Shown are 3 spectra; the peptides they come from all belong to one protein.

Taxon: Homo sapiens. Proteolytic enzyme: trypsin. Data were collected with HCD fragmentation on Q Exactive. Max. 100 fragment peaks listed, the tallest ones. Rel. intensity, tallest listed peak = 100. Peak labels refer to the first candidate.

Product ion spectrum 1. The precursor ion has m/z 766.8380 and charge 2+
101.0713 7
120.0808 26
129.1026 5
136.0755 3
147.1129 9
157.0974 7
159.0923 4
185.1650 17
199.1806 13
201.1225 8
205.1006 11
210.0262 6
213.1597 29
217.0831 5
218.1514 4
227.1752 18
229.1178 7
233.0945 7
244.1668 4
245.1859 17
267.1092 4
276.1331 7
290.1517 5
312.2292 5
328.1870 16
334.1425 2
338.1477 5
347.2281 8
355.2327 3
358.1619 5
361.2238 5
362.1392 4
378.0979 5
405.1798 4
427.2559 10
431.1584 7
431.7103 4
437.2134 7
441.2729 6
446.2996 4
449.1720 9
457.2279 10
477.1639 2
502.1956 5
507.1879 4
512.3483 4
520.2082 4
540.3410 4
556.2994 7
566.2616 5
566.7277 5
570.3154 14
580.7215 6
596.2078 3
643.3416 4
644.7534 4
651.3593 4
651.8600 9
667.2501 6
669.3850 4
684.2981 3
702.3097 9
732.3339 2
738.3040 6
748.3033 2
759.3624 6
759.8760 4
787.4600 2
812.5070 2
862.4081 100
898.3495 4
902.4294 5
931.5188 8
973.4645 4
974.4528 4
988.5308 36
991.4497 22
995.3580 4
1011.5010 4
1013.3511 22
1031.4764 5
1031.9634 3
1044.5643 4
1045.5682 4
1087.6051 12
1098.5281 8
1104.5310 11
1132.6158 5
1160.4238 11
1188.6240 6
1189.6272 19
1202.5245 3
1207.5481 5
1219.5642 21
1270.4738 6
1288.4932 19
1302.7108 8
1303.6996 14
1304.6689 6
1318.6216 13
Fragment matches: [(245.1859, "y2"), (702.3097, "y12^2"), (267.1092, "b2"), (338.1477, "b3"), (437.2134, "b4"), (566.2616, "b5"), (738.3040, "b7"), (898.3495, "b8"), (1013.3511, "b9"), (507.1879, "b9^2"), (1160.4238, "b10"), (580.7215, "b10^2"), (1288.4932, "b11"), (644.7534, "b11^2"), (227.1752, "y2-18"), (355.2327, "y3-18"), (995.3580, "b9-18"), (1270.4738, "b11-18"), (101.0713, "Q immonium"), (120.0808, "F immonium")]
Top hit: EHAVEGDC[Carbamidomethyl]DFQLL
Probability: 0.99

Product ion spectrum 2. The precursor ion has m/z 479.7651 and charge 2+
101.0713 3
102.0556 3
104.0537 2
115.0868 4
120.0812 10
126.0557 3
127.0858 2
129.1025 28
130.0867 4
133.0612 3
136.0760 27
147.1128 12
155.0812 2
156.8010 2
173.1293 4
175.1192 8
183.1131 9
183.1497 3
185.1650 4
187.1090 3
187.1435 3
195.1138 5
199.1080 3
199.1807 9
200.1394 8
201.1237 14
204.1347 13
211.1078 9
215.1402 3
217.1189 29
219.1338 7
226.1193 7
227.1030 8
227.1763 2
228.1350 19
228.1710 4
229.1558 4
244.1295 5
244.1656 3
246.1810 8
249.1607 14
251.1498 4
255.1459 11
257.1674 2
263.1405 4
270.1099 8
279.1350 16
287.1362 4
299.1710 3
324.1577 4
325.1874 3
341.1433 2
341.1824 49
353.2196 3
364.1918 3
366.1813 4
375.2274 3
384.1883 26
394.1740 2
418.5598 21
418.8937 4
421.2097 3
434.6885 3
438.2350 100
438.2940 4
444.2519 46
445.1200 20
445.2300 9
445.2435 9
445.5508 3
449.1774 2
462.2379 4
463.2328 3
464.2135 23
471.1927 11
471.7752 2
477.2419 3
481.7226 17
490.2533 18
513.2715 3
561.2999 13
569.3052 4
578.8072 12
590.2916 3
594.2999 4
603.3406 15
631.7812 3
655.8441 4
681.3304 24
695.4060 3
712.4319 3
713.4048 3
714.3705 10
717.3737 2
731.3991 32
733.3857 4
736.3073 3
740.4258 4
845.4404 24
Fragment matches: [(147.1128, "y1"), (246.1810, "y2"), (375.2274, "y3"), (490.2533, "y4"), (603.3406, "y5"), (731.3991, "y6"), (845.4404, "y7"), (228.1350, "b2"), (129.1025, "y1-18"), (130.0867, "y1-17"), (228.1710, "y2-18"), (229.1558, "y2-17"), (714.3705, "y6-17"), (211.1078, "b2-17"), (200.1394, "a2"), (101.0713, "Q immonium"), (102.0556, "E immonium")]
Top hit: LNQIDEVK
Probability: 0.99

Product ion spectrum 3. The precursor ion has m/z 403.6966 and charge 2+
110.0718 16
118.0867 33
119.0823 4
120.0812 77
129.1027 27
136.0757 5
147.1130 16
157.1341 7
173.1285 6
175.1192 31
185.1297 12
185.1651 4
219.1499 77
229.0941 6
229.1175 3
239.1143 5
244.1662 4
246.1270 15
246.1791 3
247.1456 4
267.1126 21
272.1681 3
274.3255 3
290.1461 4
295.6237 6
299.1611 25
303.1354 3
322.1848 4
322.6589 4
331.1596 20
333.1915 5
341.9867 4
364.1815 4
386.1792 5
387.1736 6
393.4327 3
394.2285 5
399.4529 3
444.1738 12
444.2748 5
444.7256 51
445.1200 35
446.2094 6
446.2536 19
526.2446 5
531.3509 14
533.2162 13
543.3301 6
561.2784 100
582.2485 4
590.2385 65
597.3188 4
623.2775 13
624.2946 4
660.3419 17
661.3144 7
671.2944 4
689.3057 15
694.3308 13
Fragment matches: [(118.0867, "y1"), (239.1143, "b2"), (386.1792, "b3"), (533.2162, "b4"), (267.1126, "b4^2"), (590.2385, "b5"), (295.6237, "b5^2"), (689.3057, "b6"), (526.2446, "b5-64"), (671.2944, "b6-18"), (661.3144, "a6"), (110.0718, "H immonium"), (120.0812, "F immonium")]
Top hit: HTFM[Oxidation]GVV
Probability: 0.95

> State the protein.
Alpha-2-HS-glycoprotein (AHSG, P02765).

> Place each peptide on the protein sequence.
LNQIDEVK (60-67), EHAVEGDCDFQLL (107-119), HTFMGVV (318-324).

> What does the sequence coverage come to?
28 of 367 amino acid residues (8%).